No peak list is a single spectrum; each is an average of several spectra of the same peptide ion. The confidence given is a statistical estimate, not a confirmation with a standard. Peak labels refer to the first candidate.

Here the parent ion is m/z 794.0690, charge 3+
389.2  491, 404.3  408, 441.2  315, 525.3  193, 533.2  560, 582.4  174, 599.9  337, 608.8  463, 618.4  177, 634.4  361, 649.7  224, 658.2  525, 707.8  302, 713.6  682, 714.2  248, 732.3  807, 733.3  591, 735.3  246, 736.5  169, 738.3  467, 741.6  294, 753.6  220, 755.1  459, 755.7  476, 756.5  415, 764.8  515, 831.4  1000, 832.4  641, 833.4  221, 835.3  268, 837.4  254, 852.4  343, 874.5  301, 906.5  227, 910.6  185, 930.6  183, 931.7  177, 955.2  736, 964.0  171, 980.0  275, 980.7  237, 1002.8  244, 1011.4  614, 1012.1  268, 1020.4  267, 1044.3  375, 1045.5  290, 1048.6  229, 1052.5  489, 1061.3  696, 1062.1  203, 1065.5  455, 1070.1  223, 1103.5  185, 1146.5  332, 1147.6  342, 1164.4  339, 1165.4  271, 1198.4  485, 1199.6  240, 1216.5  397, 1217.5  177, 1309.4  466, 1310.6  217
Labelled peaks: 404.3 y3+ | 525.3 b5+ | 533.2 y4+ | 608.8 y10++ | 634.4 y5+ | 658.2 y11++ | 707.8 y12++ | 713.6 b13++ | 735.3 y6+ | 764.8 y13++ | 852.4 b8+ | 964.0 y17++ | 980.0 b18-H2O++ | 1020.4 y18++ | 1065.5 b10+ | 1070.1 y19++ | 1103.5 b20++ | 1216.5 y10+ | 1217.5 y10+ isotope
Candidate: LQVLANNVNVVNM[Oxidation]YGTTETQR
Estimated confidence: 0.99
Elemental formula: C100H166N30O35S
Monoisotopic mass: 2379.1853 Da
Share of listed intensity explained: 29%
Taxon: Schizosaccharomyces pombe

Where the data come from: Species: Schizosaccharomyces pombe. Fragmentation was done with CID. Fragment tolerance: 0.5 m/z.